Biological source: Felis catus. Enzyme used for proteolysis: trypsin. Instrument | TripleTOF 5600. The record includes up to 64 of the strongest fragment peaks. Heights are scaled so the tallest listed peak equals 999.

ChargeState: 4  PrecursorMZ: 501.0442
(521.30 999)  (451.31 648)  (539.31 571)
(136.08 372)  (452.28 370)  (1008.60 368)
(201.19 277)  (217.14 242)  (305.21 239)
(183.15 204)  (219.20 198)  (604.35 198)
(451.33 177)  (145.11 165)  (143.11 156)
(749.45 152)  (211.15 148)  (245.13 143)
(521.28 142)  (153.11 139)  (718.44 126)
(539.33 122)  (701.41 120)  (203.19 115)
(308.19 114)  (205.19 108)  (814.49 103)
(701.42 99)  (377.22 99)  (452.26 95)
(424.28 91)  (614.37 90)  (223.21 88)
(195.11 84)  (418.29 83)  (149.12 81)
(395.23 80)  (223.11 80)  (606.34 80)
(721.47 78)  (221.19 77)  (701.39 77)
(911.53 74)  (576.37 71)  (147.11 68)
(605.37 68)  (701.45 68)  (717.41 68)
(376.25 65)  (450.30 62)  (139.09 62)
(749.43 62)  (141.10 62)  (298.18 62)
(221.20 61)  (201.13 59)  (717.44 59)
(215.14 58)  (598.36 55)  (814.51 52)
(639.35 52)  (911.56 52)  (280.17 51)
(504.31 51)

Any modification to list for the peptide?
Yes, namely an iTRAQ 8-plex tag on the N-terminus and an iTRAQ 8-plex tag on K12.

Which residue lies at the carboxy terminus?
That is lysine (K).

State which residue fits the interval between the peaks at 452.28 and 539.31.
Taking the difference yields 87.03, in agreement with serine (S), residue mass 87.03.

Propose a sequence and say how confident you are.
(+304.21)-FSPIPFPPLSYK(+304.21) (high)

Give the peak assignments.
- b2-H2O, 521.30
- y1, 451.31
- b2, 539.31
- b1, 452.28
- y6, 1008.60
- cleaved tag, 305.21
- b4, 749.45
- y3, 701.41
- int(PIP), 308.19
- y4, 814.49
- a1, 424.28
- y2, 614.37
- int(SPI), 298.18
- int(PFPPLS), 639.35
- y5, 911.56

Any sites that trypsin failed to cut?
No.

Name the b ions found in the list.
b1, b2 and b4.